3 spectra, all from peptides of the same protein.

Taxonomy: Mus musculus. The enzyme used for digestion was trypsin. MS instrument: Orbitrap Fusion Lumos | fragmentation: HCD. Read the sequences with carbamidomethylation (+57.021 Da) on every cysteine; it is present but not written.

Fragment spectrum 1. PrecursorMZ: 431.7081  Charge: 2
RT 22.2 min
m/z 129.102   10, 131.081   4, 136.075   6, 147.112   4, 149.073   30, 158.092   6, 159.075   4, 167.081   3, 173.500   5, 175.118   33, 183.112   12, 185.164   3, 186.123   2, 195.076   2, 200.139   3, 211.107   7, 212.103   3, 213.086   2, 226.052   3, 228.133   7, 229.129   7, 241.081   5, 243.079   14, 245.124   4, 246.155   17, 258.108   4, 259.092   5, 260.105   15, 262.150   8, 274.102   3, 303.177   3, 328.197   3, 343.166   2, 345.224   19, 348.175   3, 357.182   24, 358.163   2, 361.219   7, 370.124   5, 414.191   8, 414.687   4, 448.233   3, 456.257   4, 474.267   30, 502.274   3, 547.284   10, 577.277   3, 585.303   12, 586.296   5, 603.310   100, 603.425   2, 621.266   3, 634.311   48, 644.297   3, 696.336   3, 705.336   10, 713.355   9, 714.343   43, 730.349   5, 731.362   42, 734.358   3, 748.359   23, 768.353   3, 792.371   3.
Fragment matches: y1 = 175.118, y2 = 246.155, y3 = 345.224, y4 = 474.267, y5 = 603.310, y6 = 731.362, b2 = 260.105, y1-NH3 = 158.092, y2-NH3 = 229.129, y3-NH3 = 328.197, y4-H2O = 456.257, y5-H2O = 585.303, y6-H2O = 713.355, y6-NH3 = 714.343, y6-H2O++ = 357.182, b2-NH3 = 243.079, internal EE-H2O = 241.081, internal QE = 258.108, internal EE = 259.092, internal EEV = 358.163
Sequences that fit:
  MQEEVAR (99%)

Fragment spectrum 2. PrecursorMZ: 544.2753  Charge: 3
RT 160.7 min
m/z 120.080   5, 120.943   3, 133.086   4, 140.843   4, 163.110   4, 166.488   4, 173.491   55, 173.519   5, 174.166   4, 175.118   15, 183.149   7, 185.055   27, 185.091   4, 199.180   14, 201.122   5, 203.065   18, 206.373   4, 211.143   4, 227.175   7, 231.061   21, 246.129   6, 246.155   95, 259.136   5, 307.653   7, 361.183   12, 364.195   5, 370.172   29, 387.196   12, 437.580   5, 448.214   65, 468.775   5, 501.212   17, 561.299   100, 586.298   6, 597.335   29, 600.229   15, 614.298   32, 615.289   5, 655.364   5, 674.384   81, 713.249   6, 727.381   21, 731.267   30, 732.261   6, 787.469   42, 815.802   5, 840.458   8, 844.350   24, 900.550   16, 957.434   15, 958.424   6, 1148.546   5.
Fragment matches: y1 = 175.118, y2 = 246.155, y3 = 361.183, y4 = 448.214, y5 = 561.299, y6 = 674.384, y7 = 787.469, y8 = 900.550, b2 = 231.061, b6 = 600.229, b7 = 731.267, b8 = 844.350, b9 = 957.434, b7-H2O = 713.249, a2 = 203.065, internal PS = 185.091, internal LL-CO = 199.180, internal LS = 201.122, internal LL = 227.175, internal PSGQ = 370.172, internal PSGQM = 501.212, internal PSGQML = 614.298
Sequences that fit:
  DDPSGQMLLLLSDAR (99%)

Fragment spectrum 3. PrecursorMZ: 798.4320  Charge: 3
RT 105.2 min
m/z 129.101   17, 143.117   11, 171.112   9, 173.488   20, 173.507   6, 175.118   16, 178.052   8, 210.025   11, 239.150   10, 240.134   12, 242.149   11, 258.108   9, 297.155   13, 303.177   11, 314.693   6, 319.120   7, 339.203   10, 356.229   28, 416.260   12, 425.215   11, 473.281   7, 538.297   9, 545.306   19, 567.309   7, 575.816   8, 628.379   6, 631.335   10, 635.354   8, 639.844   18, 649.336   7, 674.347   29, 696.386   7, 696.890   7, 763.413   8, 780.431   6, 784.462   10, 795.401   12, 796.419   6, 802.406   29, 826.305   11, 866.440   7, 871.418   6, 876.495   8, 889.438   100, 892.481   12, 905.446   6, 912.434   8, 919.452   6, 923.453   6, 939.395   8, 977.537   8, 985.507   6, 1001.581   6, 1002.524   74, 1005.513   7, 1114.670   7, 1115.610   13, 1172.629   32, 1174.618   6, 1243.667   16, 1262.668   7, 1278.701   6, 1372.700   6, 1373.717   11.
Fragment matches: y1 = 175.118, y2 = 303.177, y3 = 416.260, y4 = 545.306, y5 = 674.347, y6 = 802.406, y7 = 889.438, y8 = 1002.524, y9 = 1115.610, y10 = 1172.629, y11 = 1243.667, y12 = 1372.700, b3 = 356.229, b7 = 780.431, b10++ = 575.816, b12++ = 639.844, b13++ = 696.386, y7-H2O = 871.418, y8-NH3 = 985.507, b2-H2O = 239.150, b2-NH3 = 240.134, b3-NH3 = 339.203, b6-NH3 = 635.354, b7-NH3 = 763.413, b8-NH3 = 876.495, b12-NH3++ = 631.335, internal GI-CO = 143.117, internal GI = 171.112, internal QL = 242.149, internal QE = 258.108, internal PAQ = 297.155, internal PAQQ = 425.215, internal PAQQL = 538.297, b13++ isotope = 696.890
Sequences that fit:
  QKVPAQQLQEAGILSQEELQR (99%)

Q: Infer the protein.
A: Plectin (Plec, Q9QXS1).